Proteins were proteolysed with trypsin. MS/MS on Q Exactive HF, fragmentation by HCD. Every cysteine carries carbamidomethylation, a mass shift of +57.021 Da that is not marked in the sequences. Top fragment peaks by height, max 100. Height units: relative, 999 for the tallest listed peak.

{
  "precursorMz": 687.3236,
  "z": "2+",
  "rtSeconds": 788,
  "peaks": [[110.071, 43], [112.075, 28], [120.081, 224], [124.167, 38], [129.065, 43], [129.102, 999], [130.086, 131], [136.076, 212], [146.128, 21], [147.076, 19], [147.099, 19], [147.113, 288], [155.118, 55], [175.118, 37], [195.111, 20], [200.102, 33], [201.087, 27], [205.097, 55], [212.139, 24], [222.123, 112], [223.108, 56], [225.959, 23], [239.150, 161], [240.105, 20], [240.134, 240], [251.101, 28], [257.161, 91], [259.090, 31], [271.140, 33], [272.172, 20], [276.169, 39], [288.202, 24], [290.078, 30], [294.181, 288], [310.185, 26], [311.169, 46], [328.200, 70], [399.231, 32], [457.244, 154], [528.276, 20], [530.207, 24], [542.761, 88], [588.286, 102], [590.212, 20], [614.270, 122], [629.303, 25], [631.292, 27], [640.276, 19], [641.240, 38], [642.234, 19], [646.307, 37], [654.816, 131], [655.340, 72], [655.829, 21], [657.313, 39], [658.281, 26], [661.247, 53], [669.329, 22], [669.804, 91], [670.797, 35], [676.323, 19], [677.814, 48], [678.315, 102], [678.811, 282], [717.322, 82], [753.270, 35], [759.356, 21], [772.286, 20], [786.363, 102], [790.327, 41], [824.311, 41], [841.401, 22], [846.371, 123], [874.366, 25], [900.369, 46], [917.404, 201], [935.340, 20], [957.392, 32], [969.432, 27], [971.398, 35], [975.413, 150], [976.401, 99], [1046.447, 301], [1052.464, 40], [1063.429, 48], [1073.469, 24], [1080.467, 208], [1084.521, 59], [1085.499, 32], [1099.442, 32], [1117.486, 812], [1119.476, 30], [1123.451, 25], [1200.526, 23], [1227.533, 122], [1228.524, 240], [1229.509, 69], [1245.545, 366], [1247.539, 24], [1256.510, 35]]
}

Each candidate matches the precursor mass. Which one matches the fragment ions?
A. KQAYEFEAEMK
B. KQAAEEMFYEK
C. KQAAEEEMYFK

KQAAEEEMYFK, choice C. The counts of b and y ions that match are 8 for A, 14 for B and 20 for C.

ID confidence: 99%
Explained peaks:
120.081  imm. F
129.102  y1-H2O
130.086  y1-NH3
136.076  imm. Y
147.113  y1
200.102  internal-QA
201.087  internal-AE
239.150  b2-H2O
240.134  b2-NH3
257.161  b2
259.090  internal-EE
271.140  internal-QAA
276.169  y2-H2O
294.181  y2
310.185  b3-H2O
311.169  b3-NH3
328.200  b3
399.231  b4
457.244  y3
528.276  b5
588.286  y4
614.270  b10++
657.313  b6
678.315  precursor-H2O++
678.811  precursor-NH3++
717.322  y5
786.363  b7
846.371  y6
900.369  b8-NH3
917.404  b8
975.413  y7
1046.447  y8
1080.467  b9
1117.486  y9
1227.533  b10
1228.524  y10-NH3
1245.545  y10